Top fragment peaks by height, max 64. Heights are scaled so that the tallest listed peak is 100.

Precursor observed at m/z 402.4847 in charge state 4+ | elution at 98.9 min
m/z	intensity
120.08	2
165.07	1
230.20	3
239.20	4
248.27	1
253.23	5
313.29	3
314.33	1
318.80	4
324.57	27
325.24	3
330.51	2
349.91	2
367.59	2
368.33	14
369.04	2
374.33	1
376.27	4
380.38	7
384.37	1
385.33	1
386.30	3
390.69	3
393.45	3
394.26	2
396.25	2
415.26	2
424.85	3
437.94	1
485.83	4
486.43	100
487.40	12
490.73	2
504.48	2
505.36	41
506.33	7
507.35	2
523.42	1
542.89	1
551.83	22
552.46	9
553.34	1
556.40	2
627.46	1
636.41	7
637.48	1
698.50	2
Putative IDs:
#1 FK(+229.16)MPDVHFK(+229.16) 99%
Chemical formula: C71[13C]8H121N15[15N]2O16S; Theoretical neutral mass: 1605.9107 Da; Precursor error: -0.6 ppm; Intensity explained: 69%; Source protein: Neuroblast differentiation-associated protein AHNAK (AHNAK, Q09666); Measured neutral mass: 1605.910 Da; Residues the ladder does not order: F1-K2, P4-D5, V6-F8
Interpreted peaks:
m/z 324.57: y6+++
m/z 368.33: y7+++
m/z 376.27: y1
m/z 380.38: y4++
m/z 424.85: b5++
m/z 486.43: y6++
m/z 505.36: b2
m/z 551.83: y7++
m/z 636.41: b3
m/z 637.48: b3 13C

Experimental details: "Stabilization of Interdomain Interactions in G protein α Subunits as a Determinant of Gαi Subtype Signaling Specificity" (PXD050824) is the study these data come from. Organism: Homo sapiens. Peptides were produced with trypsin as the protease. How were the spectra acquired? On Orbitrap Fusion, using CID. Fragments were measured at unit resolution, so match them within 0.5 m/z.